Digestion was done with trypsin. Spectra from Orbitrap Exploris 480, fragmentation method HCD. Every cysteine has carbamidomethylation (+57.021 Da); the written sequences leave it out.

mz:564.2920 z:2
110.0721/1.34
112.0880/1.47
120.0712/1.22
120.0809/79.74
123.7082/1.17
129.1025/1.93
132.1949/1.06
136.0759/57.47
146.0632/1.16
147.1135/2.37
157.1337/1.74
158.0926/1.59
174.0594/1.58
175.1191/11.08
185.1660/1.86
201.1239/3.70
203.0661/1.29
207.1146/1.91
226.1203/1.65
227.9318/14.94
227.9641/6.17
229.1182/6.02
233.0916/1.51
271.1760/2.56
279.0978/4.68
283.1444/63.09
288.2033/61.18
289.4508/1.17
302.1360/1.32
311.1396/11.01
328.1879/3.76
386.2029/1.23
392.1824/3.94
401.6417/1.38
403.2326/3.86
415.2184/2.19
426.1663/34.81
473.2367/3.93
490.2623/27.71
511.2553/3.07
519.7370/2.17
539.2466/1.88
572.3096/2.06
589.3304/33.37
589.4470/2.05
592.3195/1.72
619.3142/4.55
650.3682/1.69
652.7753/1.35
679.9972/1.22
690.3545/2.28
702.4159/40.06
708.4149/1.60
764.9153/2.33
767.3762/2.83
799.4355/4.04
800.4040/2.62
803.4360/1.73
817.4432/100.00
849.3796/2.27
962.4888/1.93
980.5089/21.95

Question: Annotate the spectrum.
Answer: {"175.1191": "y1", "288.2033": "y2", "403.2326": "y3", "490.2623": "y4", "589.3304": "y5", "702.4159": "y6", "817.4432": "y7", "980.5089": "y8", "311.1396": "b2", "426.1663": "b3", "539.2466": "b4", "158.0926": "y1-17", "271.1760": "y2-17", "386.2029": "y3-17", "473.2367": "y4-17", "572.3096": "y5-17", "799.4355": "y7-18", "962.4888": "y8-18", "283.1444": "a2", "511.2553": "a4", "201.1239": "internal DL-28", "203.0661": "internal SD", "229.1182": "internal DL", "279.0978": "internal YD", "302.1360": "internal VSD", "328.1879": "internal DLV", "392.1824": "internal YDL", "415.2184": "internal DLVS", "112.0880": "imm R-17", "120.0809": "imm F", "136.0759": "imm Y"}

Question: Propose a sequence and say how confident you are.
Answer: FYDLVSDLR (99%)

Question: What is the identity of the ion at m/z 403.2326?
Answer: m/z 403.2326, ion y3, the last 3 residues (DLR), charge 1+.